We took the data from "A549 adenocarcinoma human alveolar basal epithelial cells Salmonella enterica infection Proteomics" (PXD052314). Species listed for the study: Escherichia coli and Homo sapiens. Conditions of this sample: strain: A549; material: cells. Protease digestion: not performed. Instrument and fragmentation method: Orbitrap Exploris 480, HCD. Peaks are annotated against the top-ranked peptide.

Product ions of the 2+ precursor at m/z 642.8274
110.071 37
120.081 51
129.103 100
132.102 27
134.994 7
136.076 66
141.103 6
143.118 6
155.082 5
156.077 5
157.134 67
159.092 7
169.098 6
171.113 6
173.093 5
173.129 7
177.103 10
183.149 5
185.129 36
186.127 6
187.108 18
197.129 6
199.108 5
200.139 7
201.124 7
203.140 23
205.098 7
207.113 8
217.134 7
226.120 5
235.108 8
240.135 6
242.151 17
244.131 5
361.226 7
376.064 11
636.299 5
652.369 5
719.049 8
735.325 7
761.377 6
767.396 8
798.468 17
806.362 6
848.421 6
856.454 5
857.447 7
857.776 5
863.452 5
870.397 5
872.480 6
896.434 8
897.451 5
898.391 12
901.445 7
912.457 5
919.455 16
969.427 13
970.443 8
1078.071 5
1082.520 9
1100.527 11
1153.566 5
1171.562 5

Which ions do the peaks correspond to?
120.081 = Imm-F, 132.102 = y1, 136.076 = Imm-Y, 157.134 = a2, 177.103 = internal GF-CO, 185.129 = b2, 203.140 = y2, 205.098 = internal GF, 207.113 = internal AY-CO, 235.108 = internal AY, 242.151 = b3, 244.131 = internal DK, 652.369 = y6, 767.396 = y7, 848.421 = b8, 896.434 = y8, 901.445 = b9-H2O, 919.455 = b9, 1082.520 = b10, 1100.527 = y10, 1153.566 = b11, 1171.562 = y11

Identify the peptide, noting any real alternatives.
1) LAGFEDKSAYAL (0.99)